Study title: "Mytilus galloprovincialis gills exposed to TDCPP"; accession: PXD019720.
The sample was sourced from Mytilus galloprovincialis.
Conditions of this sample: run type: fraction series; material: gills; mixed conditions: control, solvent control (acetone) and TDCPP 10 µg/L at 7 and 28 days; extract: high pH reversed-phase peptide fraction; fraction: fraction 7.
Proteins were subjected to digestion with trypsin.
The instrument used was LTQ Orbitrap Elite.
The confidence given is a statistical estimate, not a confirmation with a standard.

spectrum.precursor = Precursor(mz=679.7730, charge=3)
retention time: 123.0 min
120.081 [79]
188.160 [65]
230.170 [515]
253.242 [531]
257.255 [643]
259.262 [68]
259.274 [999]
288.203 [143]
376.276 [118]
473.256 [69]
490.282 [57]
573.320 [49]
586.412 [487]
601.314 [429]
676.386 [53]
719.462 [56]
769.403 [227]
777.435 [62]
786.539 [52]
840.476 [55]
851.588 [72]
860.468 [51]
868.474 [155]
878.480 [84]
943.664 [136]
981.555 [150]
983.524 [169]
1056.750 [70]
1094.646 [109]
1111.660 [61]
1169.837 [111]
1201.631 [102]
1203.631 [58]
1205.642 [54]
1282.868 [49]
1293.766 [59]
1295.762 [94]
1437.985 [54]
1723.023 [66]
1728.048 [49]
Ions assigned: 230.17: tag ion, 586.41: y3+, 601.31: b4+, 769.40: b6+, 868.47: b7+, 981.56: b8+, 943.66: y4+, 376.28: y1+, 1169.84: y6+, 1094.65: b9+, 851.59: PAVLLK[TMT6plex] internal, 1056.75: y5+, 473.26: b3+, 840.48: a7+, 573.32: a4+
Best match: [TMT6plex]-GEGQPAVLLK[TMT6plex]PLK[TMT6plex] (99%)
Modified residues: a TMT 6/10/11-plex tag on the N-terminus, a TMT 6/10/11-plex tag on K10 and a TMT 6/10/11-plex tag on K13
Calculated mass: 2036.2966 Da
Intensity explained: 42%
Observed mass: 2036.297 Da
Order taken from the database: G1-G3, P5-A6, P11-L12